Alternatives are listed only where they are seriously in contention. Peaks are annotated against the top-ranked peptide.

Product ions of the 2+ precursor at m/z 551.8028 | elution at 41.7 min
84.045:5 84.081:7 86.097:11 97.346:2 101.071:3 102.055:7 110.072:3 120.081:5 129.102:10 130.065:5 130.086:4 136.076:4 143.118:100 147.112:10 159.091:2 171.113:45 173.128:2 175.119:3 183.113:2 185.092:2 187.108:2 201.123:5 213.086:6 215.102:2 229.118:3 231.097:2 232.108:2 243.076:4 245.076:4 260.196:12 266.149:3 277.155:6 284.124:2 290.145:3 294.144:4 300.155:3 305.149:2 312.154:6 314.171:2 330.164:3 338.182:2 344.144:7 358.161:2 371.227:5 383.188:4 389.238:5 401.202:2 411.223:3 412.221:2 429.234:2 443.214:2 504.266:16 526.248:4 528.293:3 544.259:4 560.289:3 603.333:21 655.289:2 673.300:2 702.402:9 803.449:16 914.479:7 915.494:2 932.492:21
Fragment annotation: 147.112 is y(1) +K, 260.196 is y(2) +I, 389.238 is y(3) +E, 504.266 is y(4) +D, 603.333 is y(5) +V, 702.402 is y(6) +V, 803.449 is y(7) +T, 932.492 is y(8) +E, 171.113 is b(2) +AV, 300.155 is b(3) +E, 401.202 is b(4) +T, 129.102 is y(1)-18, 130.086 is y(1)-17, 371.227 is y(3)-18, 914.479 is y(8)-18, 383.188 is b(4)-18, 143.118 is a(2), 173.128 is int. TV-28, 183.113 is int. TV-18, 187.108 is int. VD-28, 201.123 is int. TV, 213.086 is int. ET-18, 215.102 is int. VD, 229.118 is int. VE, 231.097 is int. ET, 245.076 is int. DE, 312.154 is int. VET-18, 314.171 is int. VVD, 330.164 is int. VET, 344.144 is int. VDE, 358.161 is int. DEI, 429.234 is int. VETV, 443.214 is int. VVDE, 84.045 is imm(E-18), 84.081 is imm(K-17), 86.097 is imm(L/I), 102.055 is imm(E)
Ranked matches:
- AVETVVDEIK 99%
Formula: C48H83N11O18 | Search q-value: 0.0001 | Neutral mass: 1101.591 Da

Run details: Material from Moorella thermoacetica ATCC 39073 was analysed. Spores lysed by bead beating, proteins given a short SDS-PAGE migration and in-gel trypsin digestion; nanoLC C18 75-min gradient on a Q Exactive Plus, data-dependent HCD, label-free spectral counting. Experimental condition: strain: ATCC 39073; material: spores; treatment: sporulation at 55 °C; medium: meat liver agar; extract: total spore protein extract. Protein cleavage by trypsin. Acquired on Exactive Plus with HCD.